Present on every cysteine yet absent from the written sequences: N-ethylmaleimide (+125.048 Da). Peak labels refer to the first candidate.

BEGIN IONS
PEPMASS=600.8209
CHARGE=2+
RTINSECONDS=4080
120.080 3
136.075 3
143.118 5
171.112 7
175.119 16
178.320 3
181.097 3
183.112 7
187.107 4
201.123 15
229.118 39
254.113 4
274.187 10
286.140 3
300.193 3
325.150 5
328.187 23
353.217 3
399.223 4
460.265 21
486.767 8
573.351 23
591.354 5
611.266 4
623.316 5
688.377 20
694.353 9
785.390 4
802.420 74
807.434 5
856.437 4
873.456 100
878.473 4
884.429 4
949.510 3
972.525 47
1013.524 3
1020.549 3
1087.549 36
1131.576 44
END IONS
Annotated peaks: 175.119: y(1) +R, 274.187: y(2) +V, 460.265: y(3) +W, 573.351: y(4) +L, 688.377: y(5) +D, 802.420: y(6) +N, 873.456: y(7) +A, 972.525: y(8) +V, 486.767: y(8)^2, 1087.549: y(9) +D, 229.118: b(2) +LD, 328.187: b(3) +V, 399.223: b(4) +A, 785.390: y(6)-NH3, 856.437: y(7)-NH3, 611.266: b(6)-NH3, 201.123: a(2), 300.193: a(3), 143.118: internal VA-CO, 171.112: internal VA, 286.140: internal DVA
Sequence: LDVANDLWVR
Match confidence: very strong
Other possibilities: n/a
Formula: C54H85N15O16
Precursor mass error: -2.2 ppm
Cleavages seen: 9 of 9
Precursor neutral mass: 1199.627 Da

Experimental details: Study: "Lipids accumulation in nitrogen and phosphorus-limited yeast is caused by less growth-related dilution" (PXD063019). Organisms in this study: Yarrowia lipolytica and Rhodotorula toruloides. Digestion protease: trypsin. Acquired with HCD fragmentation.